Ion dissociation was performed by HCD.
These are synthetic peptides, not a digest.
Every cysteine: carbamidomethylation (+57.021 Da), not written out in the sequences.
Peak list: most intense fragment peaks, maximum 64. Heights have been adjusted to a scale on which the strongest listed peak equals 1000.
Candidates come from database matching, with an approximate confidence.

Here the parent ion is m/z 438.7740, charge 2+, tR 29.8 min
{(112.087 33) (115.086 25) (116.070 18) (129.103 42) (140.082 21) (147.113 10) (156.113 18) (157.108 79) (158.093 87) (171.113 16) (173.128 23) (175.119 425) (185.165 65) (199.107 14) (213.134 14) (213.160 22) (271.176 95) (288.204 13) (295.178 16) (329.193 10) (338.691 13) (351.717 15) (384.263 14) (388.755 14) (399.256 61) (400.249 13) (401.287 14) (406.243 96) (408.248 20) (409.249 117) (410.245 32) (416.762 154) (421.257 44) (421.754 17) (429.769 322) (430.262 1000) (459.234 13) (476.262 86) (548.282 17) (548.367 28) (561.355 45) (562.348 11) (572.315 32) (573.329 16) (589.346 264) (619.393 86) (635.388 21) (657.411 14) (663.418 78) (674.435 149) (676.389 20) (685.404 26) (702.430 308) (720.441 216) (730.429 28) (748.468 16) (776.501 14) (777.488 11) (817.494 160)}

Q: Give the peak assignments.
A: 175.119 -> y1 | 288.204 -> y2 | 401.287 -> y3 | 619.393 -> y5 | 720.441 -> y6 | 329.193 -> b3 | 476.262 -> b4 | 589.346 -> b5 | 295.178 -> b5^2 | 702.430 -> b6 | 351.717 -> b6^2 | 157.108 -> y1-H2O | 158.093 -> y1-NH3 | 271.176 -> y2-NH3 | 384.263 -> y3-NH3 | 459.234 -> b4-NH3 | 572.315 -> b5-NH3 | 685.404 -> b6-NH3 | 561.355 -> a5 | 674.435 -> a6 | 429.769 -> parent-H2O^2 | 430.262 -> parent-NH3^2 | 112.087 -> Imm-R-NH3

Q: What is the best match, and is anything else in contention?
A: {"RTAFLLR": 0.99}

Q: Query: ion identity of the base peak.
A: The ion parent-NH3^2 gives the peak at m/z 430.262; it corresponds to the whole peptide after loss of ammonia.

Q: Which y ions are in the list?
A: y1, y2, y3, y5 and y6.